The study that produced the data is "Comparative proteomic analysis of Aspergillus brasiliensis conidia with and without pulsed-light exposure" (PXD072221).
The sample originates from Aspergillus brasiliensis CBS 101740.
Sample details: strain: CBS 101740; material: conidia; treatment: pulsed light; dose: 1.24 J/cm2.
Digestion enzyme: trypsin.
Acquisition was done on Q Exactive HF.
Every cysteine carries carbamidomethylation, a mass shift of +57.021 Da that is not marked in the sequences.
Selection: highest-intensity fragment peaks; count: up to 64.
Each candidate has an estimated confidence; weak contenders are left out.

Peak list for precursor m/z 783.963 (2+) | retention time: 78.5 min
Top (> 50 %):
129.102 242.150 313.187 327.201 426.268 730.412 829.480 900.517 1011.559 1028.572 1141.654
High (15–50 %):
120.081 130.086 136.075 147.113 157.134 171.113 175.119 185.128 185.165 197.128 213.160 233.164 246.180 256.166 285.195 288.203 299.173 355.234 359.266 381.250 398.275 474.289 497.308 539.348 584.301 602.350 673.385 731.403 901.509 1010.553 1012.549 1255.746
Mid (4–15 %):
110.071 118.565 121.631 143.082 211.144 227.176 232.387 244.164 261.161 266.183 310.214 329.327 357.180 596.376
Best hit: AAVALLQAVGAGADLVK
Confidence in the match: 99%
PTMs: none
Formula: C70H123N19O21
Theoretical neutral mass: 1565.9141 Da
Matched intensity: 66%
Bond coverage: 14 of 16
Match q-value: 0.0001
Species: Aspergillus brasiliensis
Stretches of unproven order: G12-A13
Fragment ions: 129.102 [y1-H2O] | 130.086 [y1-NH3] | 143.082 [b2] | 147.113 [y1] | 157.134 [internal AL-CO] | 171.113 [internal AV] | 185.128 [internal AL] | 185.165 [internal LV-CO] | 213.160 [internal LV] | 227.176 [internal LL] | 242.150 [b3] | 246.180 [y2] | 299.173 [internal QAV] | 313.187 [b4] | 355.234 [internal LLQ] | 359.266 [y3] | 398.275 [a5] | 426.268 [b5] | 474.289 [y4] | 539.348 [b6] | 602.350 [y6] | 673.385 [y7] | 730.412 [y8] | 829.480 [y9] | 900.517 [y10] | 1010.553 [y11-H2O] | 1011.559 [y11-NH3] | 1028.572 [y11] | 1141.654 [y12]